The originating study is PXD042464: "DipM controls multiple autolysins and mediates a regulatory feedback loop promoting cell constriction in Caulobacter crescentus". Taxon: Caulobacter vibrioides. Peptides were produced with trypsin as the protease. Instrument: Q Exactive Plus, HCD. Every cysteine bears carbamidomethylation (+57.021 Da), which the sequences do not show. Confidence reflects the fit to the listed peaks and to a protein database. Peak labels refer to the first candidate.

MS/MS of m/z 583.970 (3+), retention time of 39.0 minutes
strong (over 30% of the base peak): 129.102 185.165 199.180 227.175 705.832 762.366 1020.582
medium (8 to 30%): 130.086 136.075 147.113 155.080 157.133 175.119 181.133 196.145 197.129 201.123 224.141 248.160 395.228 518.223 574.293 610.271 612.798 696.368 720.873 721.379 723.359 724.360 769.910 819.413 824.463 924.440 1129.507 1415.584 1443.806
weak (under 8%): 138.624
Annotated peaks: [(147.113, "y1 +K"), (248.160, "y2 +T"), (395.228, "y3 +F"), (612.798, "y11^2"), (705.832, "y13^2 +GE"), (762.366, "y14^2 +L"), (227.175, "b2 +LL"), (129.102, "y1-H2O"), (130.086, "y1-NH3"), (199.180, "a2")]
Peptide candidates:
#1 LLLGEGRLDESGDFTK (strong, 90%)
Modified residues: none
Molecular formula: C76H124N20O27
Share of listed intensity explained: 50%
Backbone bonds with an ion: 6 of 15
Precursor neutral mass: 1748.888 Da
Stretches of unproven order: G4-E5, G6-D13